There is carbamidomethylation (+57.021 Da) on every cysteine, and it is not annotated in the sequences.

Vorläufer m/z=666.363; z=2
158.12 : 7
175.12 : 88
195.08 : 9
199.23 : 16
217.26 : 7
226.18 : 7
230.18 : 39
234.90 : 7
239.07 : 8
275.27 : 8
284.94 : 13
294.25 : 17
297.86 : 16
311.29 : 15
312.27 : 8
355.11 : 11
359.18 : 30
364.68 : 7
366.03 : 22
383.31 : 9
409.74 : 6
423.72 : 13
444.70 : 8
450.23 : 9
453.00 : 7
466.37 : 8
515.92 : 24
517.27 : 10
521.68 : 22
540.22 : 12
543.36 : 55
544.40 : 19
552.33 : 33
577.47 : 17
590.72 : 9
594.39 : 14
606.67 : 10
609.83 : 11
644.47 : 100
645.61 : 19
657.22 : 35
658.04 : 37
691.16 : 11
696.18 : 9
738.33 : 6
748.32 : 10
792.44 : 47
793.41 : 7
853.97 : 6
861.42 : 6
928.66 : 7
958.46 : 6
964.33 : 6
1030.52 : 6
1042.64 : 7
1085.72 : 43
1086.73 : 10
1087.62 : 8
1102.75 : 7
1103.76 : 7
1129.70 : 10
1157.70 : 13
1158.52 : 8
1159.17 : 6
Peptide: TQPGRPTPPPQR, 90%
Molecular formula: C57H94N20O17
Theoretical neutral mass: 1330.7106 Da
Cleavages seen: 4 of 11
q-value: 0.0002
Taxon: Mycolicibacterium smegmatis
Neutral mass: 1330.711 Da
Assigned peaks:
175.12	y1
792.44	y7
230.18	b2
657.22	precursor-H2O++
594.39	y5
1157.70	b11
540.22	b5
383.31	y3-NH3
1158.52	b11 13C
1102.75	y10
158.12	y1-NH3
793.41	y7 13C
738.33	b7

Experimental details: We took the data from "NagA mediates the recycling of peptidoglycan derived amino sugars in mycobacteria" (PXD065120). The sample was sourced from Mycolicibacterium smegmatis. Experimental condition: material: whole cells; medium: Middlebrook 7H9; time: mid-exponential phase (OD600 0.8); genotype: wild type. Protease used: trypsin. The mass spectrometer was Orbitrap Fusion. Expect fragment mass errors of up to 0.5 m/z.